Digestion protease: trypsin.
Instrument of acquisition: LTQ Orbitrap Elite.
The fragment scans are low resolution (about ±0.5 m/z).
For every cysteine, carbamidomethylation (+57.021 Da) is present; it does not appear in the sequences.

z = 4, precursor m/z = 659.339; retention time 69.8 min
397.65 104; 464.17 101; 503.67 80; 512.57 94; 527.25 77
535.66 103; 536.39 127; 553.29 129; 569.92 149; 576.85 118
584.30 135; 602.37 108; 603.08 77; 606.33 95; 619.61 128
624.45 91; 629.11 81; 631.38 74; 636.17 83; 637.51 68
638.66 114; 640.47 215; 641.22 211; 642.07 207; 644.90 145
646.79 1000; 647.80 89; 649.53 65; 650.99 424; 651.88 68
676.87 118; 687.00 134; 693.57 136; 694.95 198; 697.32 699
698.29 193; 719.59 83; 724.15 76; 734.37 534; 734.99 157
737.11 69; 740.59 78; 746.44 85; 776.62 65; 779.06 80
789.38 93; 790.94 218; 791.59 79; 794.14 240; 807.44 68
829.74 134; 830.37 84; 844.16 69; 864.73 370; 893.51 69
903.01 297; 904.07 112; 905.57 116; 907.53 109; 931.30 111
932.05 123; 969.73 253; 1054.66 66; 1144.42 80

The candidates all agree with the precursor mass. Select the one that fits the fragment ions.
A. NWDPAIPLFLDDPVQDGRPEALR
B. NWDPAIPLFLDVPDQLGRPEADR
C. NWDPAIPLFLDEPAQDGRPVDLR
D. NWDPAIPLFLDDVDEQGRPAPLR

It is D, NWDPAIPLFLDDVDEQGRPAPLR. Totals of matched b and y ions: 16 for A, 15 for B, 16 for C and 19 for D.

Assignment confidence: secure
Fragment ions:
y(5) 553.29
y(10)^2 569.92
y(15)^3 576.85
b(5) 584.30
y(11)^2 619.61
y(17)^3 646.79
y(12)^2 676.87
b(6) 697.32
b(6) isotope 698.29
y(13)^2 734.37
y(21)^3 779.06
y(14)^2 790.94
y(15)^2 864.73
b(8) 907.53
y(17)^2 969.73
b(9) 1054.66